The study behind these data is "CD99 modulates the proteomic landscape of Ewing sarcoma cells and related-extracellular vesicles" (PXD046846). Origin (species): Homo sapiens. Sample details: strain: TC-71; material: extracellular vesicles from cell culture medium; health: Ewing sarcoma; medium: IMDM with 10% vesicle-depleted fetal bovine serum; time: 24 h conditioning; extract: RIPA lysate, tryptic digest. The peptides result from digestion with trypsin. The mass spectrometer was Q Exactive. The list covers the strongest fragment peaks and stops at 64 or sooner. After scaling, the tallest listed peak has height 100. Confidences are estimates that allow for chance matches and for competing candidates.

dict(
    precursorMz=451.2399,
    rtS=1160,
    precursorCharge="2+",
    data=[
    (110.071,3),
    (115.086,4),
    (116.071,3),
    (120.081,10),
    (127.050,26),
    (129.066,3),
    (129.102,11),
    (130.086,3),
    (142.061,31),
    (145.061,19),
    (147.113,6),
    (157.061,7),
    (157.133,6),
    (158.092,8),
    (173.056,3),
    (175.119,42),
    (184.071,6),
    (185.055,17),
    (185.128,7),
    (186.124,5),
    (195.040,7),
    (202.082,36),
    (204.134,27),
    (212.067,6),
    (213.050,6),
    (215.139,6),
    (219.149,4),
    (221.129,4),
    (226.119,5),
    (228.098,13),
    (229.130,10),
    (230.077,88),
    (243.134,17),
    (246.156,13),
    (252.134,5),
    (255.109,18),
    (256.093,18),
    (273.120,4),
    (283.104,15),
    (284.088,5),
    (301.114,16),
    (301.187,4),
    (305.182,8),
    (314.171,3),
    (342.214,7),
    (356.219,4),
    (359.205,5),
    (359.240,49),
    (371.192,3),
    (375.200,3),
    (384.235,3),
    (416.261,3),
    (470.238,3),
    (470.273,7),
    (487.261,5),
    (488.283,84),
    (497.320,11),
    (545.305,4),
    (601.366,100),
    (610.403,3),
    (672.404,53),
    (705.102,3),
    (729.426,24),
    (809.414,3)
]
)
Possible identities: {"D[+57.0215]GALELAR": "tentative", "[+57.0215]-DGALELAR": "speculative"}
Protein match: Complement C3 (C3, Q2UVX4) | Position in protein: 739-746 | Taxon: Bos taurus
Annotated peaks, assuming the first: [(129.066, "int(GA)"), (145.061, "a1"), (157.133, "int(AL-CO)"), (158.092, "y1-NH3"), (175.119, "y1"), (185.128, "int(AL)"), (202.082, "a2"), (212.067, "b2-H2O"), (215.139, "int(LE-CO)"), (229.130, "y2-NH3"), (230.077, "b2"), (243.134, "int(LE)"), (246.156, "y2"), (273.120, "a3"), (283.104, "b3-H2O"), (301.114, "b3"), (301.187, "y5++"), (314.171, "int(ALE)"), (342.214, "y3-NH3"), (356.219, "int(LEL)"), (359.240, "y3"), (371.192, "int(GALE)"), (470.273, "y4-H2O"), (488.283, "y4"), (601.366, "y5"), (672.404, "y6"), (729.426, "y7")]